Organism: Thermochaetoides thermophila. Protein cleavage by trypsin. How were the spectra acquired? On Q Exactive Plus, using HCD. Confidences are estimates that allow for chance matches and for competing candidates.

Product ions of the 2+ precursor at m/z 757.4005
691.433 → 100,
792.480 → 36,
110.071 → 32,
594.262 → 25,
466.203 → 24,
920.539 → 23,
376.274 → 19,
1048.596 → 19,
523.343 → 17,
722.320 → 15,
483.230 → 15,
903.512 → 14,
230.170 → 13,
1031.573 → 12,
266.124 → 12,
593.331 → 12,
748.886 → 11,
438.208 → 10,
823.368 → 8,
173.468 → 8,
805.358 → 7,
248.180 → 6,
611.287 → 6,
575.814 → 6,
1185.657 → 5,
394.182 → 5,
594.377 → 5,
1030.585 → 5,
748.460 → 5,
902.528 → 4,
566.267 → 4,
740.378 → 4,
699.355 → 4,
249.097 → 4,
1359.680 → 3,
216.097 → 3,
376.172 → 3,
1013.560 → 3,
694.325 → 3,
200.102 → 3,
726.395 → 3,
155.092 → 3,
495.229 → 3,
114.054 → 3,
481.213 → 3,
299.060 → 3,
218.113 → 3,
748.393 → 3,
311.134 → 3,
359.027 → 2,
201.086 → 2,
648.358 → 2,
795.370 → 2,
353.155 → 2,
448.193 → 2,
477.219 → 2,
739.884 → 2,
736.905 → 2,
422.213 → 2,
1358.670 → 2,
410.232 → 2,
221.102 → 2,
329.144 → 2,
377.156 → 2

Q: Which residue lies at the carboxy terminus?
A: K, lysine.

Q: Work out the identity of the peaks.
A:
* 110.071 = immonium H
* 114.054 = b1
* 201.086 = b2
* 216.097 = int(SQ)
* 230.170 = intact tag
* 266.124 = int(QH)
* 311.134 = b3-H2O
* 329.144 = b3
* 353.155 = int(SQH)
* 376.274 = y1
* 394.182 = int(QHQ)
* 438.208 = a4
* 448.193 = b4-H2O
* 466.203 = b4
* 481.213 = int(SQHQ)
* 495.229 = int(HQQT)
* 523.343 = y2
* 566.267 = a5
* 593.331 = y8++
* 594.262 = b5
* 594.377 = y3
* 648.358 = y9-H2O++
* 691.433 = y4
* 694.325 = a6
* 722.320 = b6
* 748.393 = precursor-H2O++
* 748.886 = precursor-NH3++
* 792.480 = y5
* 795.370 = a7
* 805.358 = b7-H2O
* 823.368 = b7
* 902.528 = y6-H2O
* 903.512 = y6-NH3
* 920.539 = y6
* 1030.585 = y7-H2O
* 1031.573 = y7-NH3
* 1048.596 = y7
* 1185.657 = y8

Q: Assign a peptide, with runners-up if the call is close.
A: (+42.01)-ASQHQQTPAFK(+229.16) [almost certain]

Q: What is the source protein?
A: Putative asparagine-rich protein (CTHT_0028470, G0S7Q7, Chaetomium thermophilum), residues 2 to 12.

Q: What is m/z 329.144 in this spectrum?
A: m/z 329.144: b3, the first 3 residues (ASQ), charge 1+.